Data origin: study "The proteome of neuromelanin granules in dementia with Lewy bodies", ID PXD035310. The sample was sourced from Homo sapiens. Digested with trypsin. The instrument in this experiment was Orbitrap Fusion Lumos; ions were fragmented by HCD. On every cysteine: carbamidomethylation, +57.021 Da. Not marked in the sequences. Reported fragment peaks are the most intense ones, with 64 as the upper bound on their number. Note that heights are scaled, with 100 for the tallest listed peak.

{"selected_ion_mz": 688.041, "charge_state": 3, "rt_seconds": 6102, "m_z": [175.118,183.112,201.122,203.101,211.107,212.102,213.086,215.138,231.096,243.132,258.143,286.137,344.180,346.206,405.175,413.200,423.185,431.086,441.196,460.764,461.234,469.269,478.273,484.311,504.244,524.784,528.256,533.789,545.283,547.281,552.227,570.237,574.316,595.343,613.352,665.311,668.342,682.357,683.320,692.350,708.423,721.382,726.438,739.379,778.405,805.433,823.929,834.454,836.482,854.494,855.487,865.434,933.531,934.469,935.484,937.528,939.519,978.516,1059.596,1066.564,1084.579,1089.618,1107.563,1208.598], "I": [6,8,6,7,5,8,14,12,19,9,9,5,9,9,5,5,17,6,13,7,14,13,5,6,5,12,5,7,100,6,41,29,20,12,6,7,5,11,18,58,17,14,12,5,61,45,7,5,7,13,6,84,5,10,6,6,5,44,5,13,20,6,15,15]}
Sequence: ELKELLQTELSGFLDAQK
Chance of being right: 99%
Could also be: -
PTMs: none; Formula: C92H152N22O31; Bonds covered: 12 of 17; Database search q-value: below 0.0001; Source protein: Protein S100-A1 (S100A1, P23297); Organism: Homo sapiens; Residues the ladder does not order: E1-L2, K3-L5, A16-K18
Interpreted peaks: 183.112 int LS-H2O, 201.122 int LS, 203.101 int TE-CO, 213.086 int TE-H2O, 215.138 a2, 231.096 int TE, 243.132 b2, 258.143 y2-NH3, 344.180 int TEL, 346.206 y3, 461.234 y4, 469.269 b8-H2O^2, 478.273 b8^2, 484.311 int LKEL, 533.789 b9-H2O^2, 545.283 y10-H2O^2, 574.316 y5, 595.343 b5-H2O, 613.352 b5, 682.357 precursor-NH3^3, 708.423 b6-H2O, 721.382 y6, 726.438 b6, 778.405 y7, 836.482 b7-H2O, 854.494 b7, 865.434 y8, 937.528 b8-H2O, 978.516 y9, 1066.564 b9-H2O, 1084.579 b9, 1107.563 y10, 1208.598 y11